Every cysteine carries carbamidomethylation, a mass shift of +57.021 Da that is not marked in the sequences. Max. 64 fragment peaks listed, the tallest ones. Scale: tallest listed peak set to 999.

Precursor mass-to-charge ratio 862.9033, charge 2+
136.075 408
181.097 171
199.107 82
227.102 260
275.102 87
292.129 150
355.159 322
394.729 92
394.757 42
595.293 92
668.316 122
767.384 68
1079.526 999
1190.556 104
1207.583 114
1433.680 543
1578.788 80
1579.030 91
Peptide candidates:
* YQPEQPNTVYQMAR, strong, 90%
PTMs: none
Formula: C75H113N21O24S
Monoisotopic mass: 1723.7988 Da
Error: -3.9 ppm
Explained intensity: 88%
Bond coverage: 5 of 13
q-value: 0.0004
Source protein: Solute carrier family 7 member 1 (SLC7A1, F1N5P6)
Location: 432-445
Measured neutral mass: 1723.792 Da
Interpreted peaks: 136.075 = immonium Y | 199.107 = int. PE-CO | 227.102 = int. PE | 275.102 = b2-NH3 | 292.129 = b2 | 355.159 = int. QPE | 595.293 = y10-H2O(2+) | 668.316 = y5 | 767.384 = y6 | 1079.526 = y9 | 1190.556 = y10-NH3 | 1207.583 = y10 | 1433.680 = y12

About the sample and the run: The biological source of the sample is Bos taurus. Sample conditions: strain: TBL20 (BL20 infected with Theileria annulata Hissar); material: extracellular vesicles from culture supernatant; treatment: Theileria annulata infection; time: 12 hours conditioning; medium: RPMI with 20% EV-depleted fetal calf serum; extract: ultracentrifugation EV pellet, tryptic digest. Enzyme used for proteolysis: trypsin. Instrument of acquisition: Q Exactive.